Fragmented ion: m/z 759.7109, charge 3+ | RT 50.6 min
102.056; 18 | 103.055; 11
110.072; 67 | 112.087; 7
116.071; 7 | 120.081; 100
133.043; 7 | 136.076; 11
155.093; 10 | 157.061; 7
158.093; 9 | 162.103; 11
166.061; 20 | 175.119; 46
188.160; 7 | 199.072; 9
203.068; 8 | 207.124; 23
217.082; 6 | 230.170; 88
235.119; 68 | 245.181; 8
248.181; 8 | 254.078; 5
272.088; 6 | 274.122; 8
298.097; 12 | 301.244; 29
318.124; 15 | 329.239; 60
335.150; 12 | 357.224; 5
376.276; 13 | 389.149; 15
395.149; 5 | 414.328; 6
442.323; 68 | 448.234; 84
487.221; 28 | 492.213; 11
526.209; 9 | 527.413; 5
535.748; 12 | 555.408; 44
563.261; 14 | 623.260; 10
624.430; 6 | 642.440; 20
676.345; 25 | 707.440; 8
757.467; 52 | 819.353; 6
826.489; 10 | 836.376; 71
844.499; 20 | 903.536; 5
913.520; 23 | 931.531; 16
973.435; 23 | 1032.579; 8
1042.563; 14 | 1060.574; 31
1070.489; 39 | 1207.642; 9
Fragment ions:
102.056 → Imm-E
110.072 → Imm-H
112.087 → Imm-R-NH3
120.081 → Imm-F
133.043 → Imm-C(cam)
158.093 → y1-NH3
175.119 → y1
199.072 → int. SE-H2O
203.068 → int. SD
207.124 → int. PH-CO
217.082 → int. SE
230.170 → tag ion
235.119 → int. PH
274.122 → int. C(cam)L
298.097 → int. HC(cam)
301.244 → a1
318.124 → y2-NH3
329.239 → b1
335.150 → y2
389.149 → int. C(cam)LD
395.149 → int. PHC(cam)
414.328 → a2
442.323 → b2
448.234 → y3
487.221 → y7 2+
526.209 → int. HC(cam)LD
527.413 → a3
535.748 → y8 2+
555.408 → b3
563.261 → y4
623.260 → int. PHC(cam)LD
624.430 → b4-H2O
642.440 → b4
676.345 → y5
757.467 → b5
819.353 → y6-NH3
826.489 → b6-H2O
836.376 → y6
844.499 → b6
903.536 → a7
913.520 → b7-H2O
931.531 → b7
973.435 → y7
1032.579 → a8
1042.563 → b8-H2O
1060.574 → b8
1070.489 → y8
1207.642 → b9
Proposed sequence: (tmt)-VILSDSSEFPHC(cam)LDIC(cam)R
Posterior probability: 0.99
Modified residues: a TMT 6/10/11-plex tag on the N-terminus, carbamidomethylation on C12 and carbamidomethylation on C16; Formula: C95[13C]4H158N25[15N]O31S2; Precursor error: -1.0 ppm; Bond coverage: 16 of 16; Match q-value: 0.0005; Source protein: Histone-arginine methyltransferase METTL23 (Mettl23, A2AA28); Position in protein: 110-126; Taxon: Mus musculus; Measured neutral mass: 2276.111 Da

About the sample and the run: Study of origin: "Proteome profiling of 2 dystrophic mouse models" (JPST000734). Source organism: Mus musculus. Experimental condition: strain: C57BL/6 background; material: tibialis anterior muscle; health: mixed: healthy and Duchenne muscular dystrophy models; multiplexed genotypes: wild type, mdx, mdx52 (3 mice each); fraction: IEF fraction 45. Digest: trypsin. Acquisition details: instrument Q Exactive, fragmentation HCD.